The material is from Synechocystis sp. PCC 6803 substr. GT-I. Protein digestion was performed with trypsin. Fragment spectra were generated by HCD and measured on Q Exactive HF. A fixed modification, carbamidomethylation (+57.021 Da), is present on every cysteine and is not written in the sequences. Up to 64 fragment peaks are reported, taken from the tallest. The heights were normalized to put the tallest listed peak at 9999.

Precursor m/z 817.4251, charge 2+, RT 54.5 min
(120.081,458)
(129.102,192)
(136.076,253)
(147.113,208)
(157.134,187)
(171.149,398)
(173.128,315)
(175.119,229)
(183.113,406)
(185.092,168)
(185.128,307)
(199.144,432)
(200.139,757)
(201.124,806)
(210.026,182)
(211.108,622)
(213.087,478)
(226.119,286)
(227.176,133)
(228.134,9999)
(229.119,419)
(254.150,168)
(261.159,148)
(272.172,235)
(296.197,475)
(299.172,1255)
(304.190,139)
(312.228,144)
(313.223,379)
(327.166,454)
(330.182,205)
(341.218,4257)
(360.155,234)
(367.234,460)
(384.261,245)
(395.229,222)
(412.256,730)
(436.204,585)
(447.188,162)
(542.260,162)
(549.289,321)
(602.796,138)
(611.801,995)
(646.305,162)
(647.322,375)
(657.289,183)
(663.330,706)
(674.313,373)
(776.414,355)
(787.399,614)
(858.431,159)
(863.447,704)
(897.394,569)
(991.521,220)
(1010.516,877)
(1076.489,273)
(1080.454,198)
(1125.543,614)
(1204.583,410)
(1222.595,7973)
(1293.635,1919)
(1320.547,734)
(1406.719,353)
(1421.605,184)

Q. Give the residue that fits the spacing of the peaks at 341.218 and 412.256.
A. The gap amounts to 71.038; the matching residue is alanine (A) at residue mass 71.037.

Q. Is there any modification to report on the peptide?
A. None.

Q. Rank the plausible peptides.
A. LNIAPDFSLNISSDK (99%)

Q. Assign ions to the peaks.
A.
m/z 120.081: immonium F
m/z 129.102: y(1)-H2O
m/z 147.113: y(1)
m/z 157.134: internal-IA-CO
m/z 173.128: internal-SL-CO
m/z 183.113: internal-SL-H2O
m/z 185.092: internal-PD-CO
m/z 185.128: internal-IA
m/z 200.139: a(2)
m/z 201.124: internal-SL
m/z 211.108: b(2)-NH3
m/z 213.087: internal-PD
m/z 228.134: b(2)
m/z 299.172: internal-NIA
m/z 313.223: a(3)
m/z 341.218: b(3)
m/z 360.155: internal-PDF
m/z 384.261: a(4)
m/z 395.229: b(4)-NH3
m/z 412.256: b(4)
m/z 436.204: y(4)
m/z 447.188: internal-PDFS
m/z 549.289: y(5)
m/z 602.796: y(11)-H2O++
m/z 611.801: y(11)++
m/z 646.305: y(6)-NH3
m/z 647.322: y(12)++
m/z 663.330: y(6)
m/z 674.313: internal-PDFSLN
m/z 776.414: y(7)
m/z 858.431: b(8)
m/z 863.447: y(8)
m/z 1010.516: y(9)
m/z 1125.543: y(10)
m/z 1204.583: y(11)-H2O
m/z 1222.595: y(11)
m/z 1293.635: y(12)
m/z 1406.719: y(13)

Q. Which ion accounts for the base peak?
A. What appears at m/z 228.134 is b(2), namely the first 2 residues (LN), charge 1+.

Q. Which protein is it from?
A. GumB protein (gumB, P73198), residues 443 to 457.